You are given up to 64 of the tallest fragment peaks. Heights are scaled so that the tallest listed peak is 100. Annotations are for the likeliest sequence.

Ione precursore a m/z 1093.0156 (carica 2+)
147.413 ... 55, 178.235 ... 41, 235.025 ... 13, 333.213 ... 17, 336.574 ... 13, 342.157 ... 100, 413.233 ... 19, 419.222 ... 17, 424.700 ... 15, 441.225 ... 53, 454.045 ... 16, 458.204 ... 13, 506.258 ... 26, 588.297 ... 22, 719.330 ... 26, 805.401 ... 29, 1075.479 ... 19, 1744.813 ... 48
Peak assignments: 419.222 y4 | 506.258 y5 +S | 805.401 y8 +GEI | 1744.813 y17 | 342.157 b3 +FGH | 441.225 b4 +V | 588.297 b5 +F | 719.330 b6 +M | 1075.479 b10-H2O | 413.233 a4
Best hit: FGHVFMSETGTSVGEISGQSK (confidence 90%)
Error: +0.4 ppm
Backbone bonds with an ion: 7 of 20
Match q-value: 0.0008
Neutral mass: 2184.017 Da
Order taken from the database: F1-H3, S7-V13, G14-I16, G18-K21

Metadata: Species listed for the study: Spodoptera frugiperda and Trichoplusia ni. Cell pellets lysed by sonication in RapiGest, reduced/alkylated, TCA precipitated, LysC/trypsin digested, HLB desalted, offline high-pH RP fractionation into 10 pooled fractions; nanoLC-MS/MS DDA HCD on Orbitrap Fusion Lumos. Conditions of this sample: strain: High Five; material: cells; extract: tryptic peptides, high pH reversed-phase prefractionated; method: MaxQuant Andromeda peak list, HCD FTMS. The peptides come from proteins digested with trypsin. Multiply charged fragments may be listed at their singly charged m/z, since the data were charge-deconvoluted.